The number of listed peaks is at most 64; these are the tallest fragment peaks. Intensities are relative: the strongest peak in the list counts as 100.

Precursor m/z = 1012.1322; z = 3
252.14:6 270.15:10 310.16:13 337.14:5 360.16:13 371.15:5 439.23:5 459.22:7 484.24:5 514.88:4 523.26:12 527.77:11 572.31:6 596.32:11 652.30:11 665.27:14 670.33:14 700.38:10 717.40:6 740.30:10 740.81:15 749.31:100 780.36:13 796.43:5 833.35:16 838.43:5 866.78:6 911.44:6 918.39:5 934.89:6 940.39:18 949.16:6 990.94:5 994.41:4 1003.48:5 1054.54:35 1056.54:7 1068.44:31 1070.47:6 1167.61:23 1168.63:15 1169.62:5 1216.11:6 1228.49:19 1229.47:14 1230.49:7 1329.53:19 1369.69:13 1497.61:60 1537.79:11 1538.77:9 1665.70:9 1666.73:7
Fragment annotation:
y5: 523.26
y6 +E: 652.30
y8 +GA: 780.36
y9 +C[+57.0215]: 940.39
y11 +GA: 1068.44
y12 +C[+57.0215]: 1228.49
y13 +T: 1329.53
y13(2+): 665.27
y15 +PA: 1497.61
y15(2+): 749.31
y17 +PA: 1665.70
y17(2+): 833.35
y20(2+) +ISD: 990.94
b3 +MID: 360.16
b4 +V: 459.22
b5 +L: 572.31
b6 +Q: 700.38
b7 +K[+226.0776]: 1054.54
b7(2+): 527.77
b8 +I: 1167.61
b10 +SD: 1369.69
b12 +PA: 1537.79
y10-NH3: 994.41
y15-H2O(2+): 740.30
y15-NH3(2+): 740.81
b17-H2O(2+): 1003.48
PAT-H2O internal: 252.14
PAT internal: 270.15
SDPA internal: 371.15
K[+226.0776]ISD internal: 670.33
Suggested sequence: MIDVLQK[+226.0776]ISDPAPATC[+57.0215]GAC[+57.0215]GAEGSMTK
ID confidence: fairly confident, 90%
Formula: C125H208N34O43S5 | Calculated mass: 3033.3738 Da | Precursor mass error: +0.3 ppm | Backbone bonds with an ion: 15 of 26 | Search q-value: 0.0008 | Protein: Regulatory protein, FmdB family (MXAN_3699, Q1D637) | Position in protein: 14-40 | Measured neutral mass: 3033.375 Da | Order not fixed by the main ion series: M1-D3, S9-D10, P11-A12, P13-A14, G17-A18, G20-A21, G23-K27

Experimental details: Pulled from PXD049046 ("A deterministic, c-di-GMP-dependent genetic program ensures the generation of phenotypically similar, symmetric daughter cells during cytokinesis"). The biological source of the sample is Myxococcus xanthus. The sample: material: cells; treatment: biotin 100 µM and cephalexin 35 µg/ml; time: 4 h; medium: 1% CTT liquid medium; extract: streptavidin enrichment of biotinylated proteins, on-bead tryptic digest. The peptides result from digestion with trypsin. Fragmentation: HCD; instrument: Orbitrap Exploris 480.